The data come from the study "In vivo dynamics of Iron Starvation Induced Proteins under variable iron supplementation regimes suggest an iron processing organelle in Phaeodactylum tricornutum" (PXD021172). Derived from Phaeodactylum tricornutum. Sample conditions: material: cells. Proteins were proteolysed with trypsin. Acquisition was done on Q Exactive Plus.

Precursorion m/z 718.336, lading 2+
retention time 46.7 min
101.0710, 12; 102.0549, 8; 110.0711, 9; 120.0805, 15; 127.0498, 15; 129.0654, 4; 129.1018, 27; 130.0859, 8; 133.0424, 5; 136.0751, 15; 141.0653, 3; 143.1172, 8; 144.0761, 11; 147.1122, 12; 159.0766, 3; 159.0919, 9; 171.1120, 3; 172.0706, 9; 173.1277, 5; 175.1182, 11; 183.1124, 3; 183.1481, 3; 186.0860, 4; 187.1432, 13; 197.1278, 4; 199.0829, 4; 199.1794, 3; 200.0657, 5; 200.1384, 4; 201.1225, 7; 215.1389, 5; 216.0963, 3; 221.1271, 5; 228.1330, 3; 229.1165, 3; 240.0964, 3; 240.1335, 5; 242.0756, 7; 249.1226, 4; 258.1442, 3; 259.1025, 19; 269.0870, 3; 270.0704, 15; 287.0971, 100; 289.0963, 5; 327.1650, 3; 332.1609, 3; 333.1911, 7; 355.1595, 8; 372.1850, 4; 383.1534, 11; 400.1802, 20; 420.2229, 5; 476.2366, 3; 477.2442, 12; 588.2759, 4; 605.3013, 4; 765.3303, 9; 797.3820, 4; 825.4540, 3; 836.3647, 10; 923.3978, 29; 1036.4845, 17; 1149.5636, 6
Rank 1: [Carbamidomethyl]-NDLLSAC[Carbamidomethyl]QGSWK 0.65 / ND[Carbamidomethyl]LLSAC[Carbamidomethyl]QGSWK 0.20
These differ only in where the modification sits.
Protein: Uncharacterized protein (PTTT1_LOCUS11382, A0A8J9S2M5) | Position in protein: 76-87
Ions assigned (top candidate): 287.0971 b(2), 923.3978 y(8), 129.1018 y(1)-H2O, 400.1802 b(3), 259.1025 a(2), 1036.4845 y(9), 270.0704 b(2)-NH3, 147.1122 y(1), 101.0710 Imm-Q, 477.2442 y(4), 383.1534 b(3)-NH3, 144.0761 a(1), 836.3647 y(7), 765.3303 y(6), 159.0919 Imm-W, 172.0706 b(1), 130.0859 y(1)-NH3, 201.1225 LS internal, 333.1911 y(2), 1149.5636 y(10), 420.2229 y(3), 133.0424 Imm-C(cam), 173.1277 LS-CO internal, 289.0963 C[Carbamidomethyl]Q internal, 588.2759 y(5)-NH3, 605.3013 y(5), 186.0860 QG internal, 372.1850 a(3), 269.0870 b(2)-H2O, 183.1124 LS-H2O internal, 141.0653 SA-H2O internal, 229.1165 DL internal, 159.0766 SA internal